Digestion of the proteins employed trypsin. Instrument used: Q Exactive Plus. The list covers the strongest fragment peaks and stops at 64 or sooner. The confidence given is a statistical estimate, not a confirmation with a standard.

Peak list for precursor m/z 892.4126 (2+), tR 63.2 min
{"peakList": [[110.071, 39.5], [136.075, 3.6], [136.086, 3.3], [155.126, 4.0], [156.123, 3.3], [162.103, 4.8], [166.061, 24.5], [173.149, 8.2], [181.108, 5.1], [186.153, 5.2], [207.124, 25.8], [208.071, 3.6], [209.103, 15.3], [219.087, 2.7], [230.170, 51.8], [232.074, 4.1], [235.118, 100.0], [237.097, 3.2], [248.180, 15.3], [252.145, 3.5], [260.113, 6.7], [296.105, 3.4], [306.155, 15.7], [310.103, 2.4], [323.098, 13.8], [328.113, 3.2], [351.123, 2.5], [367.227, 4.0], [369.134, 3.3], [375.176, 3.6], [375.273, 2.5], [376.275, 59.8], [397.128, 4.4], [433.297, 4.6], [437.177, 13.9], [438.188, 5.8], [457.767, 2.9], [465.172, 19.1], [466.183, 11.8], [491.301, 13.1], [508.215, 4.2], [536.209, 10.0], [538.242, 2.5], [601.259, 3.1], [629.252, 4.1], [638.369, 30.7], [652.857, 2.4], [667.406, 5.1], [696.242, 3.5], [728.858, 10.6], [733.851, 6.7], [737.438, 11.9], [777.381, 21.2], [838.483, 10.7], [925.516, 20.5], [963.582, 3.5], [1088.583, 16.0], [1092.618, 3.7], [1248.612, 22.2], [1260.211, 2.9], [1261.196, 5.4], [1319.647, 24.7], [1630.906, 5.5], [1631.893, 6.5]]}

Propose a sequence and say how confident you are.
DDPHAC[+57.0215]YSTVFDK[+229.1629]
Certainty: 99%

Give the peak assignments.
110.071,imm(H)
136.075,imm(Y)
181.108,int(HA-CO)
207.124,int(PH-CO)
209.103,int(HA)
230.170,intact tag
232.074,int(AC[+57.0215])
235.118,int(PH)
306.155,int(PHA)
310.103,b3-H2O
328.113,b3
369.134,int(HAC[+57.0215])
376.275,y1
437.177,a4
465.172,b4
466.183,int(PHAC[+57.0215])
491.301,y2
508.215,a5
536.209,b5
629.252,int(PHAC[+57.0215]Y)
638.369,y3
696.242,b6
728.858,y10++
737.438,y4
777.381,y11++
838.483,y5
925.516,y6
1088.583,y7
1248.612,y8
1319.647,y9